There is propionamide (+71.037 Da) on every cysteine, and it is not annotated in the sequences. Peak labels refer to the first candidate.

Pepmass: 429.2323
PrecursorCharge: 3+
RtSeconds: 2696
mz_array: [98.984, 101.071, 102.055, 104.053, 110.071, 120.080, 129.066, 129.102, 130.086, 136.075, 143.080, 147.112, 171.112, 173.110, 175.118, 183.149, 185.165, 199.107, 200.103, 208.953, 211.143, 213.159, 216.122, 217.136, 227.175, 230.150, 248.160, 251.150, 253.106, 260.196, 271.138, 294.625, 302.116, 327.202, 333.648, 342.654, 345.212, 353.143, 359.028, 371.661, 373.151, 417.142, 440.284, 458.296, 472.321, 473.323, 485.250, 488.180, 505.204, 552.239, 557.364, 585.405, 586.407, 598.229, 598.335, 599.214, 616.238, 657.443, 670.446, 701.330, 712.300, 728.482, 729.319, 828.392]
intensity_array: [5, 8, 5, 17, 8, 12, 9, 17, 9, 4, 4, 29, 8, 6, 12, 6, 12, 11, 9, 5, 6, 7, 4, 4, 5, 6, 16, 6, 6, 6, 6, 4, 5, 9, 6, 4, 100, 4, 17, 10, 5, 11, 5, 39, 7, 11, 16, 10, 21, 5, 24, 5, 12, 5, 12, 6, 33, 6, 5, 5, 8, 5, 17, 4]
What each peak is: 101.071 = imm(Q), 104.053 = imm(M), 129.102 = y1-H2O, 130.086 = y1-NH3, 147.112 = y1, 171.112 = internal-PT-CO, 173.110 = y3++, 183.149 = internal-LP-CO, 185.165 = internal-LV-CO, 199.107 = internal-PT, 211.143 = internal-LP, 213.159 = internal-LV, 230.150 = y2-H2O, 248.160 = y2, 302.116 = internal-PGM[Oxidation], 327.202 = y3-H2O, 345.212 = y3, 373.151 = b4, 417.142 = internal-PGM[Oxidation]D, 440.284 = y4-H2O, 458.296 = y4, 488.180 = b5, 552.239 = b6-CH4SO, 557.364 = y5, 598.229 = b6-H2O, 599.214 = b6-NH3, 616.238 = b6, 670.446 = y6, 701.330 = a7, 712.300 = b7-NH3, 729.319 = b7, 828.392 = b8
Top hit: APGM[Oxidation]DQLVLPTK [near certain]
Mods: oxidation on M4 | Mass error: +0.2 ppm | Matched intensity: 65% | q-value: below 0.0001 | Protein: Mitochondrial amidoxime reducing component 2 (MTARC2, Q1LZH1) | Location: 127-138 | Observed mass: 1284.675 Da | Order not shown by the fragments: A1-M4

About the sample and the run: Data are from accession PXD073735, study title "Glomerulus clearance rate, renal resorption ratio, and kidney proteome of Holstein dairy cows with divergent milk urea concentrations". The sample was sourced from Bos taurus. Recorded for this sample: strain: German Holstein; material: kidney cortex and medulla; medium: total mixed ration, 15% crude protein. The protease used was trypsin. Mass spectrometer used: Q Exactive HF.